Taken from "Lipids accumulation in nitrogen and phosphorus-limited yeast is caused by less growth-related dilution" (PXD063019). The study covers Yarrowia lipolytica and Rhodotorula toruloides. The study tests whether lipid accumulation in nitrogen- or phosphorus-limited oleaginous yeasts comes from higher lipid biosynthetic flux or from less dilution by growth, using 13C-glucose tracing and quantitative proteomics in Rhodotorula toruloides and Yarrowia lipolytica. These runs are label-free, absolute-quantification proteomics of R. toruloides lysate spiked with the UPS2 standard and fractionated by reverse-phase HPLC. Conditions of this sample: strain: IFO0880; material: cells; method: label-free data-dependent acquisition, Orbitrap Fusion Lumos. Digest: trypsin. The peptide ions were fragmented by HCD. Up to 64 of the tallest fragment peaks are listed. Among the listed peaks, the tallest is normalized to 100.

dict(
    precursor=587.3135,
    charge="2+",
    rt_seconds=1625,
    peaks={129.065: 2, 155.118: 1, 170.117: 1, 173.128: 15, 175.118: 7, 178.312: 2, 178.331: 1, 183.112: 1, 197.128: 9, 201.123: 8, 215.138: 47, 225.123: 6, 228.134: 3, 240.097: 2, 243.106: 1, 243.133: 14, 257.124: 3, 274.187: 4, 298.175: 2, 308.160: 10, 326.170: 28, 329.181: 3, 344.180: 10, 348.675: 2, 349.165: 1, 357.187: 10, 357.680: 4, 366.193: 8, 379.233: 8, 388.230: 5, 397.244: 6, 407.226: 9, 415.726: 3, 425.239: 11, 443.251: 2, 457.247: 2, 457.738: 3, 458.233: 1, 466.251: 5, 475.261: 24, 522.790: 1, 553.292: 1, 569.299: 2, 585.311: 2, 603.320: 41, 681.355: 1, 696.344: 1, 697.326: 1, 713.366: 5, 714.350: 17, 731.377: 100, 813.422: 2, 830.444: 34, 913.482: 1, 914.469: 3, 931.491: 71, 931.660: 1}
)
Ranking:
- EITVQQSNVR (confident)
Mods: none
Precursor mass error: -2.1 ppm
Intensity explained: 89%
Backbone bonds with an ion: 9 of 9
Neutral mass: 1172.612 Da
Residues whose order the peaks leave open: none
Labelled peaks: 173.128 = internal TV-28 | 175.118 = y1 | 183.112 = internal TV-18 | 201.123 = internal TV | 215.138 = a2 | 225.123 = b2-18 | 228.134 = internal VQ | 243.133 = b2 | 257.124 = internal QQ | 274.187 = y2 | 326.170 = b3-18 | 329.181 = internal TVQ | 344.180 = b3 | 357.187 = y6-18^2 | 357.680 = y6-17^2 | 366.193 = y6^2 | 388.230 = y3 | 415.726 = y7^2 | 425.239 = b4-18 | 443.251 = b4 | 457.247 = y4-18 | 457.738 = y8-17^2 | 458.233 = y4-17 | 466.251 = y8^2 | 475.261 = y4 | 522.790 = y9^2 | 553.292 = b5-18 | 585.311 = y5-18 | 603.320 = y5 | 681.355 = b6-18 | 713.366 = y6-18 | 714.350 = y6-17 | 731.377 = y6 | 813.422 = y7-17 | 830.444 = y7 | 913.482 = y8-18 | 914.469 = y8-17 | 931.491 = y8